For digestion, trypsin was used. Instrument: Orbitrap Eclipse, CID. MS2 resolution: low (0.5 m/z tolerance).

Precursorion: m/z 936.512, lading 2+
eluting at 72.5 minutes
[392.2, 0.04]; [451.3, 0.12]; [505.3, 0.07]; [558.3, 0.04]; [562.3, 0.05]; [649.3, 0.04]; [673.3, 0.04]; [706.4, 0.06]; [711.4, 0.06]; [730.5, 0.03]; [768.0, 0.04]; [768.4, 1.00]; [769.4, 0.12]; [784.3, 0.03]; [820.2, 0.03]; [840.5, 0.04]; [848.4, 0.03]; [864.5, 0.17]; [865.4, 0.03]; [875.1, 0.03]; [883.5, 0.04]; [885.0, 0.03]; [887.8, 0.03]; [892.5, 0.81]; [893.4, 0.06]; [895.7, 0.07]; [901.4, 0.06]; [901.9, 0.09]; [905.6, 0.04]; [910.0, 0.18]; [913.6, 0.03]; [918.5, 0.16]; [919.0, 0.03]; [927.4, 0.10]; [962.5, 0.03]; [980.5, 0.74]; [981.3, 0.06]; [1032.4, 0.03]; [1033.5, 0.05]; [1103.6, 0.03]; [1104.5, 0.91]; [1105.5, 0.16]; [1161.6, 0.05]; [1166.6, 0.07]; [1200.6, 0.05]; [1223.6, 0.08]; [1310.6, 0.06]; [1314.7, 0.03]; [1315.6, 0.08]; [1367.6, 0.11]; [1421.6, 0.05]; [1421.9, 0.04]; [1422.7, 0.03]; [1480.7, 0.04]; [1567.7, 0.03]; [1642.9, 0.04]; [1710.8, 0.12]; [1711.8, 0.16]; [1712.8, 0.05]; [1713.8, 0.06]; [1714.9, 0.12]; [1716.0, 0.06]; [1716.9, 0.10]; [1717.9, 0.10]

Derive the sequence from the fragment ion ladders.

From precursor m/z 936.512 and charge 2+, the neutral mass comes to 1871.009 Da.

The y ions, taken from the C-terminus, build up from water plus a proton (19.018):
y1 451.3: +432.3 = K(+304.21)
y3 711.4: +260.1 = a mass that would fit E + M, or F + L/I, or L/I + M(+15.99), or P + Y
y4 768.4: +57.0 = G
y5 883.5: +115.1 = D
y6 980.5: +97.0 = P
y7 1166.6: +186.1 = W
y8 1223.6: +57.0 = G
y9 1310.6: +87.0 = S
y10 1367.6: +57.0 = G
y11 1480.7: +113.1 = L/I
Last y ion to MH+: 391.3 = S with the terminal +304.21

b fragments, read from the N-terminus, starting with one proton (1.007):
b1 392.2: +391.2 = S with the terminal +304.21
b2 505.3: +113.1 = L/I
b3 562.3: +57.0 = G
b4 649.3: +87.0 = S
b5 706.4: +57.1 = G
b6 892.5: +186.1 = W
b8 1104.5: +212.0 = a mass that would fit D + P, or L/I + V
b9 1161.6: +57.1 = G
b11 1421.6: +260.0 = a mass that would fit E + M, or F + L/I, or L/I + M(+15.99), or P + Y
Spacing between the final b ion and MH+ minus water: 432.4 = K(+304.21)

What the steps support is (tmtpro)-SLGSGWPDG[260.0]K(tmtpro); they leave the rest open. I and L are not distinguished.

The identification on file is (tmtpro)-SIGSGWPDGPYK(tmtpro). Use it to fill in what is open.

260.0 Da is PY, whose residues add up to 260.116.
Its calculated mass is 1871.007 Da, and the precursor gives 1871.009.

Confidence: very strong, 99%
Fragment ions:
  768.4 y4
  1104.5 b8
  892.5 b6
  980.5 y6
  864.5 a6
  1105.5 b8 13C
  769.4 y4 13C
  451.3 y1
  1367.6 y10
  927.4 precursor-H2O²⁺
  1223.6 y8
  505.3 b2
  1166.6 y7
  706.4 b5
  711.4 y3
  893.4 b6 13C
  1310.6 y9
  562.3 b3
  1421.6 b11
  1161.6 b9
  1480.7 y11
  392.2 b1
  883.5 y5
  649.3 b4
  962.5 y6-H2O